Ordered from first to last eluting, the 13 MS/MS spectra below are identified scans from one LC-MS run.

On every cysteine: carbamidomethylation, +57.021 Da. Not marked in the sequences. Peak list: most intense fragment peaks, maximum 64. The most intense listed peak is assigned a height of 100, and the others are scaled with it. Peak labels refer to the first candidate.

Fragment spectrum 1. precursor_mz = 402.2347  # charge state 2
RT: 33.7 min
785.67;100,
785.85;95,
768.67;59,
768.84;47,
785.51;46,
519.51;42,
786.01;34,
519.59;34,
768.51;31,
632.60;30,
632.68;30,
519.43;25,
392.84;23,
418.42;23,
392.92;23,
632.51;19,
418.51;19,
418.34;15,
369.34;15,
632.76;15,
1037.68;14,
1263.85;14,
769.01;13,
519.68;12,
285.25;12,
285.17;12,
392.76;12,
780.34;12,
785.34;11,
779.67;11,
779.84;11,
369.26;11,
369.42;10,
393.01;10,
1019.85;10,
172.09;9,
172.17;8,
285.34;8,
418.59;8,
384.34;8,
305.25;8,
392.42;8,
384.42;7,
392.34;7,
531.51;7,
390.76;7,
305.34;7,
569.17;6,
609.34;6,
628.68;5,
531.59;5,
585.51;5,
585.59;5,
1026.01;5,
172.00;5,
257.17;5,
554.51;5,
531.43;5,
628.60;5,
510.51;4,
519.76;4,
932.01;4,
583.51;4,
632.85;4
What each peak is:
305.25: y3 +TGK
418.42: y4 +L
519.51: y5 +T
632.60: y6 +L
172.09: b2 +GN
285.25: b3 +L
369.34: b4-NH3
583.51: b6-NH3
257.17: a3
ID: GNLTLTGK (prob. 0.90)
PTMs: none
Precursor mass error: -0.0 ppm
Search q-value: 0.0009
Source protein: Lon protease (lon, Q6MTF4)
Order not shown by the fragments: G1-N2, T6-K8

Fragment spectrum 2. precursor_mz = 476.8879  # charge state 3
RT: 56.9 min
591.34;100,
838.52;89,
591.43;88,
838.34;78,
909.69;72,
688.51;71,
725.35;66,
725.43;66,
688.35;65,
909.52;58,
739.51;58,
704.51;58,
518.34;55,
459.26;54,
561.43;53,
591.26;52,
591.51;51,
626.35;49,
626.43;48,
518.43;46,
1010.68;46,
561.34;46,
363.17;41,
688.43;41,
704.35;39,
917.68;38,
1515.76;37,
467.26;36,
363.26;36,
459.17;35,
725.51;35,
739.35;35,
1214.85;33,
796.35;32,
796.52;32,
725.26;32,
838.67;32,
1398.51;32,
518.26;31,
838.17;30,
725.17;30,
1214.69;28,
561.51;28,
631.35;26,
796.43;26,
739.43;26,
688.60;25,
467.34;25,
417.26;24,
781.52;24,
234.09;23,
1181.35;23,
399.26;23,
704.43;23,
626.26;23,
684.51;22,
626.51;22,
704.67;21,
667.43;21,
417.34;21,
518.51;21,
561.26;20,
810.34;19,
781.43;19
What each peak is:
234.09: y2 +SK
363.26: y3 +E
591.34: y5 +DL
704.51: y6 +I
725.35: b6
838.52: b7 +I
ID: EHDDLDIDLESK (prob. 0.90)
PTMs: none
Precursor mass error: +0.2 ppm
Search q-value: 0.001
Source protein: Protein translocase subunit SecA (secA, Q6MUE3)
Order not shown by the fragments: E1-D6, D8-L9, S11-K12

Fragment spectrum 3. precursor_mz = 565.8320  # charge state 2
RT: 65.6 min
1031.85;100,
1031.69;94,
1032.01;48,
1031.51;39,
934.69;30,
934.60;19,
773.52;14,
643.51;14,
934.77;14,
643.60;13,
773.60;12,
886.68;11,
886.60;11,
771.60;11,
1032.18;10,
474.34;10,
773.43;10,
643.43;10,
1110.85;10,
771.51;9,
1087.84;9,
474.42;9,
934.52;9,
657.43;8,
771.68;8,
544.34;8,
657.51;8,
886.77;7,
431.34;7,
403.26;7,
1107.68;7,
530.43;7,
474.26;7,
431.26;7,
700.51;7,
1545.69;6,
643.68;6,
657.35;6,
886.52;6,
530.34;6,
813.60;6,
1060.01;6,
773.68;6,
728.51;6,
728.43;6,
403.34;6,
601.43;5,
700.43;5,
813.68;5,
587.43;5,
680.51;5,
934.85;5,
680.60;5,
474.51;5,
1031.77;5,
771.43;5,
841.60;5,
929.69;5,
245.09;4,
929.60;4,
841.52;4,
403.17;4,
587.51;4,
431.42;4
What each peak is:
431.34: y4
530.43: y5 +V
643.51: y6 +L
771.60: y7 +Q
934.69: y8 +Y
1031.85: y9 +P
601.43: b5
700.51: b6 +V
813.60: b7 +L
ID: VPYQLVLGNK (prob. 0.90)
PTMs: none
Precursor mass error: -0.1 ppm
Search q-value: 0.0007
Source protein: Threonine--tRNA ligase (thrS, A0AAE2EIW6)
Order not shown by the fragments: G8-K10

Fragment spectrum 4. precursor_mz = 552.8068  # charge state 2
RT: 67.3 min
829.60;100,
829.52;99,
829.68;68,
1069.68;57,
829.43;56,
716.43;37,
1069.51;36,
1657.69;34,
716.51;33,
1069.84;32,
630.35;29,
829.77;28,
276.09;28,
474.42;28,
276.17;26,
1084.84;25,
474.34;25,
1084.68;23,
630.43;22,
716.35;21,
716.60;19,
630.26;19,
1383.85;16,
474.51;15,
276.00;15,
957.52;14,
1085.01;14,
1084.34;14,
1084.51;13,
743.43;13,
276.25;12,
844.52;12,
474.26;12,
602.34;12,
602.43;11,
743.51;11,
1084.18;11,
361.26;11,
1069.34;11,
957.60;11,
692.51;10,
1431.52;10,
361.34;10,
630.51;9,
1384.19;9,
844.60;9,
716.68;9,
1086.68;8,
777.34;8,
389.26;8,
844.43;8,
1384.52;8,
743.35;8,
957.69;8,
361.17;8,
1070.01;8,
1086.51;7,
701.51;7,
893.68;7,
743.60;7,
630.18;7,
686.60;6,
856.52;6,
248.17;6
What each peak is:
602.34: y5
716.43: y6 +N
829.60: y7 +I
957.52: y8 +Q
276.09: b2 +FQ
389.26: b3 +I
844.52: b7
248.17: a2
361.26: a3
ID: FQINELVNK (prob. 0.90)
PTMs: none
Precursor mass error: +1.4 ppm
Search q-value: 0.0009
Source protein: Ribosome maturation factor RimP (rimP, Q6MTP6)
Order not shown by the fragments: E5-V7, N8-K9

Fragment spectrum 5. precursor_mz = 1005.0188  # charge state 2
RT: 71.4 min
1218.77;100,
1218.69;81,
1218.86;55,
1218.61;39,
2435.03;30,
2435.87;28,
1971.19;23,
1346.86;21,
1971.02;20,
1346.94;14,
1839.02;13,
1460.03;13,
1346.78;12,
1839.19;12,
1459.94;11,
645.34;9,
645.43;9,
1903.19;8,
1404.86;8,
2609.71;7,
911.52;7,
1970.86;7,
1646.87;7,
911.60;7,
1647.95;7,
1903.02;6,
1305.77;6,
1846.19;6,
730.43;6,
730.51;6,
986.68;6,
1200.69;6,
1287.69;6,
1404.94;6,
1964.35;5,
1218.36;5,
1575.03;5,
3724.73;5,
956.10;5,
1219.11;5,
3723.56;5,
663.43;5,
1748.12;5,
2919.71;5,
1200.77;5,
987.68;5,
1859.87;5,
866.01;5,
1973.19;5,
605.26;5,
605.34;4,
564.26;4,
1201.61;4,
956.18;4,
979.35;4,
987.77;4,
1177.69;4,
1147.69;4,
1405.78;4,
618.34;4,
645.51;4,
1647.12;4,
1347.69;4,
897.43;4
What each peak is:
605.26: y5
1218.77: y11
1346.86: y12 +K
1460.03: y13 +L
730.43: y13 2+
1575.03: y14 +D
1839.02: y16 +TY
663.43: b6
1147.69: b10
1305.77: b12 +SA
1404.86: b13 +V
1646.87: b15 +EI
1748.12: b16 +T
1200.69: y11-H2O
645.34: b6-H2O
1287.69: b12-H2O
1846.19: b17-NH3
ID: VATYDLKPQMSAVEITDK (prob. 0.99)
PTMs: none
Precursor mass error: +2.2 ppm
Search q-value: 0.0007
Source protein: 2,3-bisphosphoglycerate-independent phosphoglycerate mutase (gpmI, Q6MSF0)
Order not shown by the fragments: V1-A2, T3-Y4, P8-M10, S11-A12, E14-I15, D17-K18

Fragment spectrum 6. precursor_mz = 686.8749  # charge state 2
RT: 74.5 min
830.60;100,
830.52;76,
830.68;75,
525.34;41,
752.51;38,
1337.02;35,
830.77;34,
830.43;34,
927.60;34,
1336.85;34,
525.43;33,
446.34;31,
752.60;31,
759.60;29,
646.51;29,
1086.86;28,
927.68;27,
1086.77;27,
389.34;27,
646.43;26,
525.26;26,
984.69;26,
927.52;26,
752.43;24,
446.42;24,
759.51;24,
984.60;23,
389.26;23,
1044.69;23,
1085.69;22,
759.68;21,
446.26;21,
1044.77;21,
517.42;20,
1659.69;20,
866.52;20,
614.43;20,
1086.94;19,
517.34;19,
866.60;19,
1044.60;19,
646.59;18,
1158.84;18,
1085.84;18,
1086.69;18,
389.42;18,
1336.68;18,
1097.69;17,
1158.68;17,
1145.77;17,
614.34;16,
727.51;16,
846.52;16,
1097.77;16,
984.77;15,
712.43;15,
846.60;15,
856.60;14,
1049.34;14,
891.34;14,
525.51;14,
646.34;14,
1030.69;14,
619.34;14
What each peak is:
389.34: y3 +LTR
446.34: y4 +G
517.42: y5 +A
646.51: y6 +E
759.60: y7 +L
830.60: y8 +A
1030.69: y10 +SI
1158.84: y11 +Q
614.43: b6
727.51: b7 +L
856.60: b8 +E
927.60: b9 +A
984.69: b10 +G
1097.69: b11 +L
525.34: b5-H2O
ID: DVQSIALEAGLTR (prob. 0.90)
PTMs: none
Precursor mass error: -0.4 ppm
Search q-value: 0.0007
Source protein: Chromosome partition protein Smc (smc, A0AAE2EHZ2)
Order not shown by the fragments: D1-V2, S4-I5, T12-R13

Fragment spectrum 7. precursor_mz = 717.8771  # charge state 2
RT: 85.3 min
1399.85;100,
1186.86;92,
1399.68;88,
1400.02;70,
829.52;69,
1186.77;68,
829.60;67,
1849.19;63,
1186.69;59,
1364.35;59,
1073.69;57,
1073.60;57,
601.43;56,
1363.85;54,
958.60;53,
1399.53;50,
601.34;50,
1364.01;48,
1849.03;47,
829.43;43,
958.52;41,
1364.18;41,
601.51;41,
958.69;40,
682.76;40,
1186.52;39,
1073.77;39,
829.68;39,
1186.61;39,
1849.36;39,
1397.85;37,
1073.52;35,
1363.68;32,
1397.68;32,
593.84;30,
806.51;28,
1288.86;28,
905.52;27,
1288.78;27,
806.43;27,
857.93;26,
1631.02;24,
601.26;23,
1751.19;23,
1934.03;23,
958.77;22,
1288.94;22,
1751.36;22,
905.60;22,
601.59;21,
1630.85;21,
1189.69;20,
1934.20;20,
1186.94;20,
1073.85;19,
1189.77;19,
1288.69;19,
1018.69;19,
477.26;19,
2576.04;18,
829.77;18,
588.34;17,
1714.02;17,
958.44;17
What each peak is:
601.43: y5
829.52: y7 +DI
958.60: y8 +E
1073.69: y9 +D
1186.86: y10 +L
593.84: y10 2+
477.26: b4
1189.69: b10
1288.86: b11 +V
588.34: b5-H2O
806.51: a7
ID: FTLDEDINQIVK (prob. 0.90)
PTMs: none
Precursor mass error: -0.4 ppm
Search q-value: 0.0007
Source protein: Valine--tRNA ligase (valS, Q6MTU2)
Order not shown by the fragments: F1-T2, D6-I7, N8-I10

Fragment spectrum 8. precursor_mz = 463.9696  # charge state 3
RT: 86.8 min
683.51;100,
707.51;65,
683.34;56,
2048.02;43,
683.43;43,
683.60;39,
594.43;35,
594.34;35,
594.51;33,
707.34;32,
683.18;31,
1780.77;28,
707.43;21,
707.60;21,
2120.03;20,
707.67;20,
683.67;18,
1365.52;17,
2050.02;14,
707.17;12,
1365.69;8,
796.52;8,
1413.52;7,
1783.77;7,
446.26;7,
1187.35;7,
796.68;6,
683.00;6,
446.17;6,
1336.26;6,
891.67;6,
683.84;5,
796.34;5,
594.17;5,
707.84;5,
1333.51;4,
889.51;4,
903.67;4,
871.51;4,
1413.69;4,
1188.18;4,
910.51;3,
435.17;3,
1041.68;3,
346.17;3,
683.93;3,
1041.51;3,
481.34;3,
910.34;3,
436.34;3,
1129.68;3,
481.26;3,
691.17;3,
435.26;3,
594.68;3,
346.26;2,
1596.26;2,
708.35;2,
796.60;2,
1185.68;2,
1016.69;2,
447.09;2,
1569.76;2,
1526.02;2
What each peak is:
683.51: y6
796.52: y7 +I
481.34: b4
594.43: b5 +I
707.51: b6 +I
903.67: b8 +PV
1016.69: b9 +I
1129.68: b10 +L
ID: RNPLIIPVILNK (prob. 0.90)
PTMs: none
Precursor mass error: +0.2 ppm
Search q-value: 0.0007
Source protein: Ribonuclease J (rnjA, A0AAE2EID4)
Order not shown by the fragments: R1-L4, P7-V8, N11-K12

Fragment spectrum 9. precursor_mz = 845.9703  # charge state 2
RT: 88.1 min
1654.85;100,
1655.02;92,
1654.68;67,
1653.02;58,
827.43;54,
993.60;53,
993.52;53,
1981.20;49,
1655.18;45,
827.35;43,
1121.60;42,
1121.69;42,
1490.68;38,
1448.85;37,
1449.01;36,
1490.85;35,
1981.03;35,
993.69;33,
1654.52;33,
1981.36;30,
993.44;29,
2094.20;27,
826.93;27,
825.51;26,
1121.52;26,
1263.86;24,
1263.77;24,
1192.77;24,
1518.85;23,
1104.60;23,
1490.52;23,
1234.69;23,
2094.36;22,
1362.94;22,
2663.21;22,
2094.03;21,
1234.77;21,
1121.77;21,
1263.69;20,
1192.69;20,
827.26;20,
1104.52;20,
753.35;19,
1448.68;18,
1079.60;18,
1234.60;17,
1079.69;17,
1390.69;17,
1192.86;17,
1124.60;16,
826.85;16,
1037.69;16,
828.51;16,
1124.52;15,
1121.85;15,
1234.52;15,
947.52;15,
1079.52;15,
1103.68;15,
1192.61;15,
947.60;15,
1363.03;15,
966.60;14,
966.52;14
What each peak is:
993.60: y9
1121.60: y10 +Q
1234.69: y11 +L
1448.85: y13 +TL
966.60: b8
1079.60: b9 +I
1192.77: b10 +L
1263.86: b11 +A
1103.68: y10-H2O
1104.60: y10-NH3
ID: EITLLQHMILASHGK (prob. 0.90)
PTMs: none
Precursor mass error: +1.4 ppm
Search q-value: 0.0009
Source protein: OB-fold nucleic acid binding domain protein (TS59_0545, A0AAE2EI10)
Order not shown by the fragments: E1-I2, T3-L4, H7-M8, S12-K15

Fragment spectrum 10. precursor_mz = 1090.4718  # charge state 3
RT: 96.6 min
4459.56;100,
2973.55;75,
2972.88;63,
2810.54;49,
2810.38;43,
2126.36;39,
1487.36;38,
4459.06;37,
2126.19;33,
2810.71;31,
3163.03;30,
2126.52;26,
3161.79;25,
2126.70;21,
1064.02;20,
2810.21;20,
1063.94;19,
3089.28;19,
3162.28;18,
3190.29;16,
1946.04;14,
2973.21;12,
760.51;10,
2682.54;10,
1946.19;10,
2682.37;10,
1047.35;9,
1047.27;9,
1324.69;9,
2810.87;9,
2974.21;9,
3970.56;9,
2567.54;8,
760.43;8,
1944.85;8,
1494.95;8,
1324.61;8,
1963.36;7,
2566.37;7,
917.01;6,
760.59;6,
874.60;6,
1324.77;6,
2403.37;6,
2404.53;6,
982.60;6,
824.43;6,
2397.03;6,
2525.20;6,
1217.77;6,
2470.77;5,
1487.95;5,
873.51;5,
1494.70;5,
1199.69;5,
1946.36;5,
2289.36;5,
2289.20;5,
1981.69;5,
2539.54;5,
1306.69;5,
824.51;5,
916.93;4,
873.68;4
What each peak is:
1324.69: y10
2397.03: y19
2525.20: y20 +K
873.51: b8
917.01: b16 2+
1946.04: b17 +I
2289.36: b20 +DLD
2682.54: b23 +DYD
2810.54: b24 +K
2973.55: b25 +Y
1487.36: b25 2+
1306.69: y10-H2O
824.43: y13-H2O 2+
1217.77: a11
ID: AFNDAILKQEDDEDLDIDLDDYDKYYD (prob. 0.90)
PTMs: none
Precursor mass error: -4.9 ppm
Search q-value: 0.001
Source protein: Transcription termination/antitermination protein NusA (nusA, A0AAE2EJ23)
Order not shown by the fragments: A1-L7, Q9-D16, D18-D20, D21-D23, Y26-D27

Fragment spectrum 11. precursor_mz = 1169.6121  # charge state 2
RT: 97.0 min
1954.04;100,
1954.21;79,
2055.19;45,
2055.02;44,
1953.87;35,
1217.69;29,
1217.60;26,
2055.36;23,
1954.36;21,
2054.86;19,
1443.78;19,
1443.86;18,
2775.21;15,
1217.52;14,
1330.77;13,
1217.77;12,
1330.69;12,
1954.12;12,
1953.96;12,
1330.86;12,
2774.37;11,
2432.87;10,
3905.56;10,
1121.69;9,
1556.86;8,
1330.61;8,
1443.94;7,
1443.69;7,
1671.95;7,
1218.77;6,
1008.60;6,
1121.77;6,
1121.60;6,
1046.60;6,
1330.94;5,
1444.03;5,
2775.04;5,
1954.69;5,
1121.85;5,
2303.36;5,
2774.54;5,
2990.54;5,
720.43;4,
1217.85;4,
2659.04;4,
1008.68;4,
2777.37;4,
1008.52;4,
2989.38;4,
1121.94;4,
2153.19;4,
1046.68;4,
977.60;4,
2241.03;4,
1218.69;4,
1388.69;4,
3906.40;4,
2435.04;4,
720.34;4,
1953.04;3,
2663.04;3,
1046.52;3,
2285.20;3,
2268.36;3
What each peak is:
720.43: y6
1046.60: y8 +YY
1217.69: y10 +GN
1330.77: y11 +L
1443.78: y12 +I
1556.86: y13 +I
1671.95: y14 +D
1954.04: y17 +PGQ
977.60: y17 2+
2055.19: y18 +T
1008.60: b10
1121.69: b11 +L
ID: AIVTPGQDIILGNYYLTTEEK (prob. 0.90)
PTMs: none
Precursor mass error: -0.3 ppm
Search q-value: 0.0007
Source protein: DNA-directed RNA polymerase subunit beta' (rpoC, Q6MRX5)
Order not shown by the fragments: A1-V3, P5-Q7, G12-N13, L16-K21

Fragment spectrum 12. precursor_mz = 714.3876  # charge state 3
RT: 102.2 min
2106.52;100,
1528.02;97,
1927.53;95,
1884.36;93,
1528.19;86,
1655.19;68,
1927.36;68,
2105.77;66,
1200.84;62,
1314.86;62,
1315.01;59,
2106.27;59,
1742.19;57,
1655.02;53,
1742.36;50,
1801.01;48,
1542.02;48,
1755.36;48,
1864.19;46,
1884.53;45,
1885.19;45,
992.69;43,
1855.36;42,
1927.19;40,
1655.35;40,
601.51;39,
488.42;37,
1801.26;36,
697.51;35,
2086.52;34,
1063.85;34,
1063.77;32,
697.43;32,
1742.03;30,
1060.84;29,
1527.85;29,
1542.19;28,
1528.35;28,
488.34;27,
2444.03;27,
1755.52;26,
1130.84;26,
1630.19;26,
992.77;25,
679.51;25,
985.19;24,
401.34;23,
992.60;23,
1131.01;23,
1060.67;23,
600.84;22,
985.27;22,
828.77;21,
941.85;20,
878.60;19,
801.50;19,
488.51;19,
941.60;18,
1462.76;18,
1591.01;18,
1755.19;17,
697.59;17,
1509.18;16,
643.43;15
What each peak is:
992.69: y8
1063.85: y9 +A
1200.84: y10 +H
600.84: y10 2+
401.34: y10 3+
1528.02: y13 +TLI
1755.36: y15 +NL
1884.36: y16 +E
828.77: b7
1060.84: b9-H2O
697.51: b6-H2O or b12-H2O 2+
941.60: b8 or b16 2+
ID: EKENLTLIHAFDDIEIIK (prob. 0.90)
PTMs: none
Precursor mass error: -0.3 ppm
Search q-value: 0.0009
Source protein: L-threonine dehydratase catabolic TdcB (ilvA, A0AAE2EHC3)
Order not shown by the fragments: E1-K2, N4-L5, T6-L7, F11-K18

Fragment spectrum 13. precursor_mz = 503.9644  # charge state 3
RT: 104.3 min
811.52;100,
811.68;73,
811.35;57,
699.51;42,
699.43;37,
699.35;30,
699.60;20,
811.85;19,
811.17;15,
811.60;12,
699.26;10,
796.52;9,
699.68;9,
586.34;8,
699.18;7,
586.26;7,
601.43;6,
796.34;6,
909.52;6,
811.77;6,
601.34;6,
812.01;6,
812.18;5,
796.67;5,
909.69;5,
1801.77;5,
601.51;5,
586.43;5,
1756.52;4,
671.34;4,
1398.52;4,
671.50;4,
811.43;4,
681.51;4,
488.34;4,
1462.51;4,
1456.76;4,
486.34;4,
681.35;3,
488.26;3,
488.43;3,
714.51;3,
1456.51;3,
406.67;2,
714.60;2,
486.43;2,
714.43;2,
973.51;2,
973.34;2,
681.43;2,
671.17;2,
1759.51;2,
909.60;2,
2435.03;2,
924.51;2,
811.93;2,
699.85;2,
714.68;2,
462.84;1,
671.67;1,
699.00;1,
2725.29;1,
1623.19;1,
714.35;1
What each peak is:
488.34: y4
601.43: y5 +L
714.51: y6 +I
811.52: y7 +P
406.67: y7 2+
924.51: y8 +L
586.34: b5
699.51: b6 +L
796.52: b7 +P
909.52: b8 +I
681.51: b6-H2O
ID: THSFLLPILNNLK (prob. 0.90)
PTMs: none
Precursor mass error: -0.1 ppm
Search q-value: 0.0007
Source protein: DEAD/DEAH box helicase family protein (TS59_0518, A0AAE2EJ01)
Order not shown by the fragments: T1-L5, N10-K13

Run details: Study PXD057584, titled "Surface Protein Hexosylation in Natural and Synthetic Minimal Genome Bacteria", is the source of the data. Species in the dataset: Mycoplasmoides genitalium G37 and Mycoplasma mycoides subsp. capri str. GM12. The study tests whether the surface protein hexosylation system, which uses hexoses cleaved from exogenous oligosaccharides, is conserved in minimal-genome mycoplasmas, including the synthetic minimal bacterium JCVI-Syn3A. Membrane-enriched proteins were digested and analysed by LC-MS/MS to find hexosylated peptides and sites. Cleavage enzyme: trypsin. Recorded on LTQ Orbitrap Velos Pro. Fragment m/z values are accurate only to about 0.5.